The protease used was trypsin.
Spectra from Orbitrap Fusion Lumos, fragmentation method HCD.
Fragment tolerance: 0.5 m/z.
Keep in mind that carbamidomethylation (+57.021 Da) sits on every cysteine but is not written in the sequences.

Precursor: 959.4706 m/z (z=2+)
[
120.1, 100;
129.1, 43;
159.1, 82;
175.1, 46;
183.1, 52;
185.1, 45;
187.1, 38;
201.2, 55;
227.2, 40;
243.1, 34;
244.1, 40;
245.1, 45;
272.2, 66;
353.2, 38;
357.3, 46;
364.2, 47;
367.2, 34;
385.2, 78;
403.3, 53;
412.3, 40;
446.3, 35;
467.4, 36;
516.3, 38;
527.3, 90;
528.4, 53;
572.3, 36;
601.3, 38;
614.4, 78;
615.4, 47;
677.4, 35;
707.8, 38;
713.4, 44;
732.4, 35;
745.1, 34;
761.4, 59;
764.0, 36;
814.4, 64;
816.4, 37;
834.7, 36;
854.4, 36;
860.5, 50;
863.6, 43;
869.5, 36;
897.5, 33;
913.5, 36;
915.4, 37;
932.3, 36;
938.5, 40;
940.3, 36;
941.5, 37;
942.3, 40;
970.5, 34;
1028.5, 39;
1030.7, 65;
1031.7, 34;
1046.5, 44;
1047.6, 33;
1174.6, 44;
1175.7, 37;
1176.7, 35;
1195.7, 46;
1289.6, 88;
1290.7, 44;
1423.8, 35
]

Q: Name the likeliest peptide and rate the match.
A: ESWLIDQWVNLTEER - 0.99

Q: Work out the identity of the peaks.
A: y1 175.1, y6 761.4, y7 860.5, y8 1046.5, y9 1174.6, y10 1289.6, b3 403.3, b4 516.3, b3-H2O 385.2, b7-H2O 854.4, imm W 159.1, y8 13C 1047.6, y9 13C 1175.7, y10 13C 1290.7

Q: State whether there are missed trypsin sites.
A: Missed sites: 0.